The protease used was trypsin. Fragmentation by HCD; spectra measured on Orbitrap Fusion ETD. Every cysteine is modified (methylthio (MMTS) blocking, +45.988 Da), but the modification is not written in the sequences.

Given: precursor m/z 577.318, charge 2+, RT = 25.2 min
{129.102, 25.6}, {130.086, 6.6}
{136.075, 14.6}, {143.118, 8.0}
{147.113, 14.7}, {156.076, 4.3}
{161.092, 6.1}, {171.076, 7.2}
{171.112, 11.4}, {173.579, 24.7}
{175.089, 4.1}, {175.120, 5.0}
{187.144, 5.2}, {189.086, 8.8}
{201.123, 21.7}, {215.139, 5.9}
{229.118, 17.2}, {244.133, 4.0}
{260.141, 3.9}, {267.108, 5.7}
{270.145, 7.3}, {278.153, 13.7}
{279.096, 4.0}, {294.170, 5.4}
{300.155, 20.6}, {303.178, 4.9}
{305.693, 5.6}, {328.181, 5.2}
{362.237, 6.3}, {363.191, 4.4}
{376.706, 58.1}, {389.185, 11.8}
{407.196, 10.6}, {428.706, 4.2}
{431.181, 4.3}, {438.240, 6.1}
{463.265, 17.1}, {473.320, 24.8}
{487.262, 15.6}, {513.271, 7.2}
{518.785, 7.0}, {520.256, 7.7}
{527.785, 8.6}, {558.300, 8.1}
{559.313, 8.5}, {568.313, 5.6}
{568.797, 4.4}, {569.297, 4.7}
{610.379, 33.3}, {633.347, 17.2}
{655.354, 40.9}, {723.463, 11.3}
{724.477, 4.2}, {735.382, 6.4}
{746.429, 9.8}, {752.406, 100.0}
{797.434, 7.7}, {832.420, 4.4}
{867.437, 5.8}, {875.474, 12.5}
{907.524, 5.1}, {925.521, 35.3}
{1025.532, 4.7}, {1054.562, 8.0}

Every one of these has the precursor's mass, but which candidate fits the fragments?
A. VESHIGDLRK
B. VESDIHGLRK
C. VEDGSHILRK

B: VESDIHGLRK. Totals of matched b and y ions: 6 for A, 12 for B and 6 for C.

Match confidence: very high, 99%
Fragment matches: y1-18 at 129.10, y1-17 at 130.09, y1 at 147.11, a2 at 201.12, b2 at 229.12, y5^2 at 305.69, y6^2 at 362.24, b4 at 431.18, y8^2 at 463.27, y4 at 473.32, y9-18^2 at 518.79, y9^2 at 527.79, parent-18^2 at 568.31, y5 at 610.38, y6 at 723.46, y8 at 925.52, y9 at 1054.56